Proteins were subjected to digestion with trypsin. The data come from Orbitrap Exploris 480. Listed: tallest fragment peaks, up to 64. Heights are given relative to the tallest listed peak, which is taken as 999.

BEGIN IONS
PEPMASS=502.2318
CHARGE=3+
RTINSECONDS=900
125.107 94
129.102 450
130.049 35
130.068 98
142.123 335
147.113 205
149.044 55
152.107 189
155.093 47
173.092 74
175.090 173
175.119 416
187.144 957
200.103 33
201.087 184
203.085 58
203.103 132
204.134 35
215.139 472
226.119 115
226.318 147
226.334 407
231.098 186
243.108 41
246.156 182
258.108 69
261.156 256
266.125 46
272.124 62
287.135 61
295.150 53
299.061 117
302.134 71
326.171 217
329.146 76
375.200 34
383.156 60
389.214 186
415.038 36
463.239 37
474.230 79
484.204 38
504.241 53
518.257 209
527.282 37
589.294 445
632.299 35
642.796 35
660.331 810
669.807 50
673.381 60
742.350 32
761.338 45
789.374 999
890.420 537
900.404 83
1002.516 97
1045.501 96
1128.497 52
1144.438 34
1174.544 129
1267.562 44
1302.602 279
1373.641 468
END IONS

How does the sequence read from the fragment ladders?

A precursor at m/z 502.2318 with charge 3+ means a neutral mass of 1503.674 Da.

The y series is read from the C-terminus and starts from water plus a proton (19.018):
y1 175.119: +156.101 = R
y2 246.156: +71.037 = A
y3 375.200: +129.044 = E
y4 504.241: +129.041 = E
y5 632.299: +128.058 = Q
y6 761.338: +129.039 = E
y8 1045.501: +284.163 = a mass that would fit Q + R
y9 1174.544: +129.043 = E
y10 1302.602: +128.058 = Q
y11 1373.641: +71.039 = A
What is left from the last y ion to MH+: 131.04 = M

Together the steps give MAQE{284.163}EQEEAR, with each open stretch written as its mass.

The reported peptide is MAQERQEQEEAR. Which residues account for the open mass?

Gap 284.163 -> RQ (284.160)
Calculated mass 1503.674 Da; observed 1503.674 Da.

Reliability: near certain
Fragment assignments: y11 1373.641 | y1 175.119 | y10 1302.602 | y2 246.156 | a2 175.090 | y9 1174.544 | y8 1045.501 | b2 203.085 | y4 504.241 | y6 761.338 | y5 632.299 | y10-18^2+ 642.796 | y3 375.200
Apparently also in the isolation window: LTEAAEQNK, charge 2, m/z 502.26; its peaks: y1 147.113 | b2 215.139 | y2 261.156 | y3 389.214 | y4 518.257 | y5 589.294 | y6 660.331 | y7 789.374 | y8 890.420